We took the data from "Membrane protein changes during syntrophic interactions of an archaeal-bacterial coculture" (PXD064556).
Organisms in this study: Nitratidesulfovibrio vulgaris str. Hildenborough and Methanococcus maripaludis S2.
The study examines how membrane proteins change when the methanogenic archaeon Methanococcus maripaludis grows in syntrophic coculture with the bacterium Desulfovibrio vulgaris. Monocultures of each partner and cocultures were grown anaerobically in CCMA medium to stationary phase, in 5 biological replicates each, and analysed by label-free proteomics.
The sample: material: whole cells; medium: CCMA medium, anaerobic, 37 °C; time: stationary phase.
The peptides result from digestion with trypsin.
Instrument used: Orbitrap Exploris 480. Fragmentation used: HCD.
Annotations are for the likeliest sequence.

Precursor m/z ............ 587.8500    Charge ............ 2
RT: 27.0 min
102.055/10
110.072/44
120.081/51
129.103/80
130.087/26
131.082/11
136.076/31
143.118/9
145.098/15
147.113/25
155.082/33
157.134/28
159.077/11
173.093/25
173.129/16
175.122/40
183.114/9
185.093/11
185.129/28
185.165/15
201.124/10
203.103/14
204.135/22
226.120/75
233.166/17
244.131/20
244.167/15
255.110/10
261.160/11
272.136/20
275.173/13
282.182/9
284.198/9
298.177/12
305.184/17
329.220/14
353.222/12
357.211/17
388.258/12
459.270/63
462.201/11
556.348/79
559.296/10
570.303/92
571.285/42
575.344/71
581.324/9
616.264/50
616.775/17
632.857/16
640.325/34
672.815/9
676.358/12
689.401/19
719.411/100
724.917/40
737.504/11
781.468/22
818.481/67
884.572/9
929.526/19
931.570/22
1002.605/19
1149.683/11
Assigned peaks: 147.113 y1; 204.135 y2; 275.173 y3; 388.258 y4; 556.348 y6; 719.411 y7; 818.481 y8; 931.570 y9; 1002.605 y10; 173.093 b2; 244.131 b3; 357.211 b4; 129.103 y1-H2O; 130.087 y1-NH3; 155.082 b2-H2O; 226.120 b3-H2O; 145.098 a2; 329.220 a4; 282.182 int PAL; 284.198 int ALV; 353.222 int PALA; 136.076 Imm-Y
Peptide: ATALVYPALAGK
Confidence: 99%
Mods: none | Molecular formula: C55H91N13O15 | Calculated monoisotopic mass: 1173.6758 Da | Error: +8.2 ppm | Matched intensity: 43% | Bonds covered: 9 of 11 | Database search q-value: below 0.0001 | Source protein: Glyceraldehyde-3-phosphate dehydrogenase (gap-2, Q72A53) | Position in protein: 214-225 | Protein's organism: Nitratidesulfovibrio vulgaris | Observed mass: 1173.685 Da | Order not fixed by the main ion series: A1-T2, P7-A8